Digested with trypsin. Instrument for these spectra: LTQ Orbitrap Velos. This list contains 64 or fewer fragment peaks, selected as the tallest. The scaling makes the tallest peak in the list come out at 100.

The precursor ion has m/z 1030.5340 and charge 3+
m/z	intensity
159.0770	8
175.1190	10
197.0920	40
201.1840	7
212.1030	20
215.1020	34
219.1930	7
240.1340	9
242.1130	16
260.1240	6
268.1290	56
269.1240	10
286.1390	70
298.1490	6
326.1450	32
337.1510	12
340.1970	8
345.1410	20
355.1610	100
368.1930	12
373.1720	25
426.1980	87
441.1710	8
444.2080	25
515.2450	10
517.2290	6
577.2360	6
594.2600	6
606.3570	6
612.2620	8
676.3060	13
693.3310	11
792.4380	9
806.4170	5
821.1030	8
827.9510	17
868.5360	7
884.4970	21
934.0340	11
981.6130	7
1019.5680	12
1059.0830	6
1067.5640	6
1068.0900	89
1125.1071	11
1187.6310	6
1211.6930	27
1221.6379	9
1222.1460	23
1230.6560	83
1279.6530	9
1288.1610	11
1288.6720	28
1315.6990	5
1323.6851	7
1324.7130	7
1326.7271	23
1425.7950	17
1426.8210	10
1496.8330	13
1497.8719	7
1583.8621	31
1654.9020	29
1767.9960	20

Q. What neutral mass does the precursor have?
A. The calculation (m/z − 1.00728) × 3 returns 3088.580 Da.

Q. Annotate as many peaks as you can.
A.
  159.0770 internal AS
  175.1190 y1
  197.0920 b2-18
  212.1030 internal PN
  215.1020 b2
  242.1130 internal TAS-18
  260.1240 internal TAS
  268.1290 b3-18
  269.1240 internal NPG
  286.1390 b3
  326.1450 internal PNN
  345.1410 internal SAAD
  355.1610 b4-18
  368.1930 internal PGNV
  373.1720 b4
  426.1980 b5-18
  441.1710 internal DPNN
  444.2080 b5
  515.2450 b6
  594.2600 internal PNNPGN
  606.3570 y7^2
  612.2620 b7-18
  792.4380 y11^2
  827.9510 y12^2
  868.5360 y4
  884.4970 y13^2
  934.0340 y14^2
  981.6130 y5
  1019.5680 y16^2
  1059.0830 y17-18^2
  1068.0900 y17^2
  1125.1071 y18^2
  1211.6930 y7
  1221.6379 y20-18^2
  1222.1460 y20-17^2
  1230.6560 y20^2
  1279.6530 y21-17^2
  1288.1610 y21^2
  1288.6720 y21^2 isotope
  1323.6851 y22^2
  1326.7271 y8
  1425.7950 y9
  1496.8330 y10
  1583.8621 y11
  1654.9020 y12
  1767.9960 y13

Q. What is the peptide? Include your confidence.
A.
1. [Acetyl]-ATASAADPNNPGNVLASAVDTEINK[iTRAQ8plex]FR, 0.99

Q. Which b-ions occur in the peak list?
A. b2, b3, b4, b5 and b6.

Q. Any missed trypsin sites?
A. The count is 1, after K25.

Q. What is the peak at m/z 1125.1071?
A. The ion y18^2 gives the peak at m/z 1125.1071; it corresponds to the last 18 residues (NPGNVLASAVDTEINKFR), charge 2+.